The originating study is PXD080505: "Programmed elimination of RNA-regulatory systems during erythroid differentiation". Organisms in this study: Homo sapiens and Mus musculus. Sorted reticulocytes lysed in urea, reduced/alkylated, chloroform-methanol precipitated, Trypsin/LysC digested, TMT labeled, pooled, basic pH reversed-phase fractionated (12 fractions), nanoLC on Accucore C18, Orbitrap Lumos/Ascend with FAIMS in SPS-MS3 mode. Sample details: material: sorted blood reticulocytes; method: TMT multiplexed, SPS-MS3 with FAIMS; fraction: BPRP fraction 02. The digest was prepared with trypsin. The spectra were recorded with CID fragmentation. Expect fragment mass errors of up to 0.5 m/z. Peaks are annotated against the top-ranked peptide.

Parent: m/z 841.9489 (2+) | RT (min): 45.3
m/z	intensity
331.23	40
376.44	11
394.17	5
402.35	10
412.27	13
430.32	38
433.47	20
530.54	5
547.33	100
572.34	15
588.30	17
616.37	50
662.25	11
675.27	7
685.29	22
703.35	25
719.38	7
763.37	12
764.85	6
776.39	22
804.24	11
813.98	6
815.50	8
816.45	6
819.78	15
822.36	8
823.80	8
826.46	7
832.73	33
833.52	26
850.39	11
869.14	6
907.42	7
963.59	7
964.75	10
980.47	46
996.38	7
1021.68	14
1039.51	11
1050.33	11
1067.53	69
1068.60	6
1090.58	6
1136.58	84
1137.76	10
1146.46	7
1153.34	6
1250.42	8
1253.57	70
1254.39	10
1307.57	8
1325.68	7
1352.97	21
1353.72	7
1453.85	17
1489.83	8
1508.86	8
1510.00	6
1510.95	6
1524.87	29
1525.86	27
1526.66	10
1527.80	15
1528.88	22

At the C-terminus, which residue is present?
Lysine [K].

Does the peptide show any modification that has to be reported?
Yes; a TMT 6/10/11-plex tag on the N-terminus and a TMT 6/10/11-plex tag on K12.

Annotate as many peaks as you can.
- 331.23: b1
- 376.44: y1
- 402.35: a2
- 412.27: b2-H2O
- 430.32: b2
- 433.47: y2
- 547.33: y3
- 588.30: a3
- 616.37: b3
- 662.25: y4
- 675.27: a4
- 685.29: b4-H2O
- 703.35: b4
- 719.38: y5
- 776.39: y6
- 815.50: y7-H2O
- 832.73: precursor-H2O²⁺
- 850.39: b5
- 907.42: b6
- 963.59: y8-NH3
- 980.47: y8
- 1021.68: b8
- 1067.53: y9
- 1068.60: y9 isotope
- 1136.58: b9
- 1137.76: b9 isotope
- 1253.57: y10
- 1254.39: y10 isotope
- 1307.57: b11

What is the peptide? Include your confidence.
* (tmt)-TVWSFGGGDNGK(tmt), probability 99%

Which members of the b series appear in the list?
b1, b2, b3, b4, b5, b6, b8, b9 and b11.

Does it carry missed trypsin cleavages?
Missed sites: 0.

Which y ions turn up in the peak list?
y1, y2, y3, y4, y5, y6, y8, y9 and y10.